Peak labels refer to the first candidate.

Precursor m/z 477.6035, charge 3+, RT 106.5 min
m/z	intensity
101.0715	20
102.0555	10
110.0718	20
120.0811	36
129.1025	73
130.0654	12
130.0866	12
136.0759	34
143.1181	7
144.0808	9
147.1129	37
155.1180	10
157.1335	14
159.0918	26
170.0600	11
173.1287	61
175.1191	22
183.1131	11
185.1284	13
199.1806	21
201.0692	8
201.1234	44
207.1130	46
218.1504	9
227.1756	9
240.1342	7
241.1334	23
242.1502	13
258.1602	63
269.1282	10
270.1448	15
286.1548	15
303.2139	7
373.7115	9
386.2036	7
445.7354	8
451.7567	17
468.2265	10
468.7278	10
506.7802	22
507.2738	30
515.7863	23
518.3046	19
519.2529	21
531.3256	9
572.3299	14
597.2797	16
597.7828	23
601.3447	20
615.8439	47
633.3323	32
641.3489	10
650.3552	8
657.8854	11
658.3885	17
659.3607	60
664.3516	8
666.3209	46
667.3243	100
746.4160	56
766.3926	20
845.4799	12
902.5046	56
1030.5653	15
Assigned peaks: 147.1129 -> y1 +K, 303.2139 -> y2 +R, 518.3046 -> y4 +NT, 633.3323 -> y5 +D, 746.4160 -> y6 +L, 373.7115 -> y6++, 845.4799 -> y7 +V, 902.5046 -> y8 +G, 451.7567 -> y8++, 1030.5653 -> y9 +Q, 515.7863 -> y9++, 572.3299 -> y10++ +L, 615.8439 -> y11++ +S, 659.3607 -> y12++ +S, 201.1234 -> b2 +LS, 129.1025 -> y1-H2O, 130.0866 -> y1-NH3, 506.7802 -> y9-H2O++, 507.2738 -> y9-NH3++, 650.3552 -> y12-H2O++, 183.1131 -> b2-H2O, 270.1448 -> b3-H2O, 173.1287 -> a2, 242.1502 -> int. LQ, 386.2036 -> int. SLQG, 101.0715 -> Imm-Q
Best match: LSSLQGVLDNTRK
Reliability: 99%
Lower-ranked matches: none found
Monoisotopic mass: 1429.7889 Da | Precursor error: -0.2 ppm | Share of listed intensity explained: 49% | Bonds covered: 11 of 12 | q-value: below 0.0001 | Order taken from the database: N10-T11

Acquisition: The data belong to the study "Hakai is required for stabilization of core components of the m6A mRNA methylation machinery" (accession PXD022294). This one is from Drosophila melanogaster. Experimental condition: strain: S2R+; material: cells; genotype: control knockdown (lacZ dsRNA). Protein cleavage by trypsin. Note that the data were acquired on Q Exactive Plus with HCD fragmentation.